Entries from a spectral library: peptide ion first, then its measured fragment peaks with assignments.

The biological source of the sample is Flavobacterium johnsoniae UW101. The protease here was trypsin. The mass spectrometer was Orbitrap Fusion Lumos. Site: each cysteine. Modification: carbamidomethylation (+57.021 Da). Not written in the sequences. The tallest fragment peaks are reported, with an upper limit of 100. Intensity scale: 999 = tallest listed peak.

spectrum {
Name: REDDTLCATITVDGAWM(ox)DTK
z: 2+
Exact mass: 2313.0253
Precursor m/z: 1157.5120
#mass/charge, Abund, annotation
159.090, 373, imm W
168.353, 73, 
170.805, 86, 
178.209, 176, 
185.375, 112, 
213.160, 102, 
215.138, 113, int TL
230.149, 322, y(2)-H2O
231.097, 108, 
248.159, 999, y(2)
263.068, 152, int M(ox)D
304.302, 94, 
327.164, 143, 
342.273, 93, 
363.185, 317, y(3)
401.176, 469, b(3)
446.222, 402, y(4)-CH4SO
486.748, 92, 
510.221, 203, y(4)
516.203, 980, b(4)
579.261, 106, b(10)-H2O^2+
599.424, 104, 
630.287, 99, 
632.300, 343, y(5)-CH4SO
638.791, 139, b(11)^2+
696.301, 136, y(5)
703.339, 182, y(6)-CH4SO
730.333, 261, b(6)
732.506, 114, 
760.358, 512, y(7)-CH4SO
824.355, 300, y(7)
862.372, 113, a(7)
875.383, 303, y(8)-CH4SO
890.365, 163, b(7)
933.402, 184, a(8)
961.398, 304, b(8)
974.433, 120, 
1017.422, 122, 
1034.454, 251, a(9)
1045.435, 110, 
1052.468, 437, 
1062.446, 463, b(9)
1075.503, 255, y(10)-CH4SO
1096.484, 117, 
1110.458, 99, 
1117.012, 146, 
1117.983, 122, 
1125.514, 380, p-CH4SO^2+
1147.530, 391, a(10)
1175.529, 427, b(10)
1232.560, 121, 
1259.555, 109, b(11)-NH3
1276.574, 251, b(11)
1347.651, 294, a(12)
1375.632, 200, b(12)
1446.647, 159, 
1473.635, 119, b(13)-NH3
1490.672, 815, b(13)
1548.691, 129, 
1590.732, 382, a(15)
1618.720, 519, b(15)
1776.813, 183, 
1804.830, 159, 
1805.801, 106, 
}
Est. probability: 0.99